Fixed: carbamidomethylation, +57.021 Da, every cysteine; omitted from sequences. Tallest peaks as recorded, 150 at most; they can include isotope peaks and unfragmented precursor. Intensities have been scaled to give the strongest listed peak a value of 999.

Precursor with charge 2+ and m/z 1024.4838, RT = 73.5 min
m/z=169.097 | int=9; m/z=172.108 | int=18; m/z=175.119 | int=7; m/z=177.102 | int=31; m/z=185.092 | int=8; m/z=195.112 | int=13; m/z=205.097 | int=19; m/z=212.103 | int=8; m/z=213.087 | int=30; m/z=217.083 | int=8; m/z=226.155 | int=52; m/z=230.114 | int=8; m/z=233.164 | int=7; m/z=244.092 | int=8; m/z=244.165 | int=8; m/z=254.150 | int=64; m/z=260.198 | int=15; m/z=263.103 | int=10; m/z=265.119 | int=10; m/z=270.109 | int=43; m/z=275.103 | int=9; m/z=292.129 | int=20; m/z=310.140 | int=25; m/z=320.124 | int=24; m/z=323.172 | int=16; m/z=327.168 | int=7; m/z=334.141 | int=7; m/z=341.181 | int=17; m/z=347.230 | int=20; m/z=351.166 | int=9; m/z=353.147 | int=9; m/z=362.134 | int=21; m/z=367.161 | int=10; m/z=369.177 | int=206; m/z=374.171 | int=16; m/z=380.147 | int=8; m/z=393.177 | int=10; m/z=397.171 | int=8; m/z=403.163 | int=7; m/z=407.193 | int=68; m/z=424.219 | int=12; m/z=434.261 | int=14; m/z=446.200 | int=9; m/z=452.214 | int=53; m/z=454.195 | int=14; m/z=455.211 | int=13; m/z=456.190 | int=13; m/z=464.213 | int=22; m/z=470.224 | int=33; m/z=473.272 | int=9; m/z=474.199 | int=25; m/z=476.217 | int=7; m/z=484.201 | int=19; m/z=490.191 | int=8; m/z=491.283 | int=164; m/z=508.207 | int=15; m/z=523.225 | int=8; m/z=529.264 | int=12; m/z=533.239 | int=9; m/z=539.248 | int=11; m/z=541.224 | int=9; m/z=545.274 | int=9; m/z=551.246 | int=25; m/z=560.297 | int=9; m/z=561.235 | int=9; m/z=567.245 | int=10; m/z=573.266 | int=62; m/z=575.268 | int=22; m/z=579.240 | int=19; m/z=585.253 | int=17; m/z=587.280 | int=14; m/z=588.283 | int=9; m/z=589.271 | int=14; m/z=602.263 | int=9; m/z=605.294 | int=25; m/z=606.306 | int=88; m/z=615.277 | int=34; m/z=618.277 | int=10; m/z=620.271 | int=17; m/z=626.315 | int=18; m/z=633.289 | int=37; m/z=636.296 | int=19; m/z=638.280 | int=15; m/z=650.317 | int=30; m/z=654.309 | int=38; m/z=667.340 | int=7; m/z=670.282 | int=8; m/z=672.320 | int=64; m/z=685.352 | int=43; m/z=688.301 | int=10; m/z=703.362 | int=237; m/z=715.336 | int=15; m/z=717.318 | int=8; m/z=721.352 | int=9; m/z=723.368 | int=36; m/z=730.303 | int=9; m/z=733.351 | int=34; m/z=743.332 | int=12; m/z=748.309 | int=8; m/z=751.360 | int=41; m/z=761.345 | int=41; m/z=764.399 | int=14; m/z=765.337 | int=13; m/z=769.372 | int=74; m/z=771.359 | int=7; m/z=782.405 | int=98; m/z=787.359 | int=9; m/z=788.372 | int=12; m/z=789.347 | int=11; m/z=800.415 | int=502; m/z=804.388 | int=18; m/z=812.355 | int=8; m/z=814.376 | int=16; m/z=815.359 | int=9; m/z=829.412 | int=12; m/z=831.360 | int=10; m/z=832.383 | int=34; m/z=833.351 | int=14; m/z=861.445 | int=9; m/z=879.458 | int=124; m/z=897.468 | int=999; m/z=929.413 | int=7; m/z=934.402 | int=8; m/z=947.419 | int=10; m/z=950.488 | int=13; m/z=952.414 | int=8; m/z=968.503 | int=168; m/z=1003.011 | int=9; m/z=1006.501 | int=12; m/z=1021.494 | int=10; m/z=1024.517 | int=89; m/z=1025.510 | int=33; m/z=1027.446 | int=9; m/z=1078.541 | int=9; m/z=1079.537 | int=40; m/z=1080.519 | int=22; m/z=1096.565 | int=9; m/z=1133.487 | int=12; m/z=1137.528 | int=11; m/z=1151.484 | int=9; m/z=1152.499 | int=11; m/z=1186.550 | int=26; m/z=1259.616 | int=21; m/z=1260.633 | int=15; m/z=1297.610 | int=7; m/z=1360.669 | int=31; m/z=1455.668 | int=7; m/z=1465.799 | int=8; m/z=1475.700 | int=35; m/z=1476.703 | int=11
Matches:
* GFDPGVDTYQAPPPDGSSLK (99%)
PTMs: none | Formula: C91H134N22O32 | Theoretical neutral mass: 2046.9535 Da | Error: -0.2 ppm | Matched intensity: 71% | Source protein: aconitate hydratase (g.37025, A0A1B6G2I2)
Marked peaks:
- 169.10: int AP
- 177.10: a2+
- 185.09: int DP-CO
- 195.11: int PP
- 205.10: b2+
- 213.09: int DP
- 217.08: int DT
- 254.15: int PGV
- 260.20: y2+
- 263.10: int FD
- 265.12: int TY
- 270.11: int DPG
- 292.13: a3+
- 310.14: int PPD
- 320.12: b3+
- 347.23: y3+
- 362.13: int DTY-H2O
- 367.16: int PPDG
- 369.18: int DPGV
- 380.15: int DTY
- 393.18: int TYQ
- 407.19: int PPPD
- 434.26: y4+
- 446.20: a5+
- 454.20: int PPDGS
- 456.19: b5-H2O+
- 464.21: int TYQA
- 470.22: int PGVDT
- 473.27: y5-H2O+
- 474.20: b5+
- 491.28: y5+
- 508.21: int DTYQ
- 541.22: int PPDGSS
- 545.27: a6+
- 551.25: int PPPDGS
- 573.27: b6+
- 606.31: y6+
- 633.29: int PGVDTY
- 670.28: b7-H2O+
- 685.35: y7-H2O+
- 688.30: b7+
- 703.36: y7+
- 761.35: a8+
- 782.41: y8-H2O+
- 789.35: b8+
- 800.42: y8+
- 879.46: y9-H2O+
- 897.47: y9+
- 934.40: b9-H2O+
- 950.49: y10-H2O+
- 952.41: b9+
- 968.50: y10+
- 1079.54: y11-NH3+
- 1096.57: y11+
- 1133.49: b11-H2O+
- 1259.62: y12+
- 1360.67: y13+
- 1475.70: y14+
- 1476.70: y14+ isotope

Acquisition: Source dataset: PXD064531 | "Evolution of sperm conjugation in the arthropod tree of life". Recorded for this sample: organism: Cuerna striata; material: spermatostyles (pooled from several males); extract: SDS-PAGE gel slice, in-gel tryptic digest; fraction: gel slice 2. Proteins were cut into peptides with trypsin. Instrument for these spectra: Orbitrap Fusion Lumos.